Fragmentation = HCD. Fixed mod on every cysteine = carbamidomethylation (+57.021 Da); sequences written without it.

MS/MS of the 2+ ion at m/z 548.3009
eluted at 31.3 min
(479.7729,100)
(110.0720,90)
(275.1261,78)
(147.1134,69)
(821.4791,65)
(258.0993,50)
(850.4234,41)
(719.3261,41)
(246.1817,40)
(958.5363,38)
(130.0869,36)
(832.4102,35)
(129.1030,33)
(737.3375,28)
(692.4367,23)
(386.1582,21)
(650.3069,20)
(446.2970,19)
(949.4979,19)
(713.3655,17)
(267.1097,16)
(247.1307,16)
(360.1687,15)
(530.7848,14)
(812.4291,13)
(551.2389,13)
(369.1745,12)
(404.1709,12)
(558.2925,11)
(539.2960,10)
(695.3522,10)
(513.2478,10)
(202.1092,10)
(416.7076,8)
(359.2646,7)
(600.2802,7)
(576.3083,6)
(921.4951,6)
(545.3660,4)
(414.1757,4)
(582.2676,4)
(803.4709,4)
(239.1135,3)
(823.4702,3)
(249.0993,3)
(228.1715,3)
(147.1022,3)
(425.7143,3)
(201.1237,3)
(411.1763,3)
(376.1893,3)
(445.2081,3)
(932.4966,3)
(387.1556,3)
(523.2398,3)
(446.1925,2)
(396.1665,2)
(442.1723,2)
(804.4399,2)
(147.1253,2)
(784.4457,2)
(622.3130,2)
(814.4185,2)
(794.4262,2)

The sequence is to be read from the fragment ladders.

Neutral precursor mass: 1094.587 Da, from m/z 548.3009 at charge 2+.

Start at 19.018 (water plus a proton) and follow the y series from the C-terminus:
y1 147.1134: +128.0956 = K
y2 246.1817: +99.0683 = V
y3 359.2646: +113.0829 = L/I
y4 446.2970: +87.0324 = S
y5 545.3660: +99.0690 = V
y6 692.4367: +147.0707 = F
y7 821.4791: +129.0424 = E
y8 958.5363: +137.0572 = H
From: last y ion; to: whole peptide (MH+); difference: 137.06 = H

b series, read from the N-terminus, beginning at a proton (1.007):
b2 275.1261: +274.1188 = maybe H + H
b3 404.1709: +129.0448 = E
b4 551.2389: +147.0680 = F
b5 650.3069: +99.0680 = V
b6 737.3375: +87.0306 = S
b7 850.4234: +113.0859 = L/I
b8 949.4979: +99.0745 = V
Delta mass, final b ion to full peptide (MH+ minus water): 128.09 = K

Result: HHEFVSLVK, 1094.587 Da (calculated). These steps cannot tell L from I.

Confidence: 0.99
Peak labels:
* 110.0720 = H immonium
* 129.1030 = y1-H2O
* 130.0869 = y1-NH3
* 147.1134 = y1
* 201.1237 = int. SL
* 228.1715 = y2-H2O
* 239.1135 = int. HE-CO
* 246.1817 = y2
* 247.1307 = a2
* 249.0993 = int. HE-H2O
* 267.1097 = int. HE
* 275.1261 = b2
* 359.2646 = y3
* 360.1687 = b6-H2O++
* 369.1745 = b6++
* 376.1893 = int. EFV
* 386.1582 = b3-H2O
* 396.1665 = int. HEF-H2O
* 404.1709 = b3
* 414.1757 = int. HEF
* 416.7076 = b7-H2O++
* 425.7143 = b7++
* 446.2970 = y4
* 479.7729 = y8++
* 513.2478 = int. HEFV
* 523.2398 = a4
* 539.2960 = precursor-H2O++
* 545.3660 = y5
* 551.2389 = b4
* 622.3130 = a5
* 650.3069 = b5
* 692.4367 = y6
* 719.3261 = b6-H2O
* 737.3375 = b6
* 803.4709 = y7-H2O
* 821.4791 = y7
* 832.4102 = b7-H2O
* 850.4234 = b7
* 921.4951 = a8
* 949.4979 = b8
* 958.5363 = y8